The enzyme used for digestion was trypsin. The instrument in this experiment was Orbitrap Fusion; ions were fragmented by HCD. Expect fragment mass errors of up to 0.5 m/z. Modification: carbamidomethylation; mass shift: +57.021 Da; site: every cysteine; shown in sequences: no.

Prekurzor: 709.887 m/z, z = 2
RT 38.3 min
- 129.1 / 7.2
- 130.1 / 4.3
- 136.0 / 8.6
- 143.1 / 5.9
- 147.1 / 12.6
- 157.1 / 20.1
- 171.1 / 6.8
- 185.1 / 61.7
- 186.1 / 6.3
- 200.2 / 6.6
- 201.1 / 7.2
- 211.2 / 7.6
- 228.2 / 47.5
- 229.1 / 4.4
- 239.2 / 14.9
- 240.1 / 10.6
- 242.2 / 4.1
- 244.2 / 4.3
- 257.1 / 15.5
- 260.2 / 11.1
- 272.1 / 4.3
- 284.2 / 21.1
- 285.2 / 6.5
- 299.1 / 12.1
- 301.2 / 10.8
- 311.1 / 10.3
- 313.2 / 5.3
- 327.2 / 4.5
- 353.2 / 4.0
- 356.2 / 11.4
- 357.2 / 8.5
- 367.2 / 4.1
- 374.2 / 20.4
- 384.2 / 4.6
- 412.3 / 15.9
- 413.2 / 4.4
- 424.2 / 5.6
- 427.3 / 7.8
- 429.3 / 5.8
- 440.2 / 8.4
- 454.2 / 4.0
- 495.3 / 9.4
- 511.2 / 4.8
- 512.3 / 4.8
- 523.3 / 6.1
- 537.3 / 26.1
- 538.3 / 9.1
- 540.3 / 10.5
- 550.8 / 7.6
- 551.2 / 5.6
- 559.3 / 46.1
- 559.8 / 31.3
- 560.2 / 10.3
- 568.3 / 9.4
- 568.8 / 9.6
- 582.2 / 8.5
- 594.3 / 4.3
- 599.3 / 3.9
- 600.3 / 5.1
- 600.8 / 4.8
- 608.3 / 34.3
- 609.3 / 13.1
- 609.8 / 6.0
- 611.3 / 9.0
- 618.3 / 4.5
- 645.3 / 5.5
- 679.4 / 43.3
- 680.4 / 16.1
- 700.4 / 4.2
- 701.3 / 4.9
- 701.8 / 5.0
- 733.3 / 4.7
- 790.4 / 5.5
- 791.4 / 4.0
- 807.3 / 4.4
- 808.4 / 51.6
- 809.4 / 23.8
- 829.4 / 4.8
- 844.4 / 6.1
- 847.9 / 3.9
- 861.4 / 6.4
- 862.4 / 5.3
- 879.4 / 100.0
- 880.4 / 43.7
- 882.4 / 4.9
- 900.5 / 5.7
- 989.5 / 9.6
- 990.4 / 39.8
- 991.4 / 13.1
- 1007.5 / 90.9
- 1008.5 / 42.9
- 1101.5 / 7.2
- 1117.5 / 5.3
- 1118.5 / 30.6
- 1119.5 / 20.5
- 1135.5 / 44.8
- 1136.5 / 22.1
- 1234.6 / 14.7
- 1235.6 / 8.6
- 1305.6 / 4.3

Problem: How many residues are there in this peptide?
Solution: It has 13 residues.

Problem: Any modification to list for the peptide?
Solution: No, none.

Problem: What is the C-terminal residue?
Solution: It is lysine (K).

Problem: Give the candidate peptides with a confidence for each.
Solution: LAVQQAEAAYNIK
ID confidence: 99%
Close rivals: n/a

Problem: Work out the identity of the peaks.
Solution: 129.1 y1-H2O, 136.0 immonium Y, 147.1 y1, 157.1 a2, 185.1 b2, 242.2 y2-H2O, 260.2 y2, 284.2 b3, 356.2 y3-H2O, 374.2 y3, 384.2 a4, 412.3 b4, 413.2 b4 13C, 440.2 y8++, 495.3 y9-H2O++, 512.3 a5, 523.3 b5-NH3, 537.3 y4, 538.3 y4 13C, 540.3 b5, 559.3 y10-H2O++, 568.8 y10++, 594.3 b6-NH3, 608.3 y5, 609.3 y5 13C, 611.3 b6, 679.4 y6, 680.4 y6 13C, 790.4 y7-H2O, 808.4 y7, 809.4 y7 13C, 861.4 y8-H2O, 879.4 y8, 880.4 y8 13C, 882.4 b9, 989.5 y9-H2O, 1007.5 y9, 1008.5 y9 13C, 1117.5 y10-H2O, 1118.5 y10-NH3, 1119.5 y10-NH3 13C, 1135.5 y10, 1136.5 y10 13C, 1234.6 y11, 1235.6 y11 13C, 1305.6 y12

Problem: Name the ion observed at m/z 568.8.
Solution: Identity of m/z 568.8: y10++ - the last 10 residues (QQAEAAYNIK), charge 2+.

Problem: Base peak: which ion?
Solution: mz=879.4; ion=y8; description=the last 8 residues (AEAAYNIK), charge 1+

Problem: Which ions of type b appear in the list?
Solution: b2, b3, b4, b5, b6 and b9.

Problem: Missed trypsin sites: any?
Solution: The peptide contains none.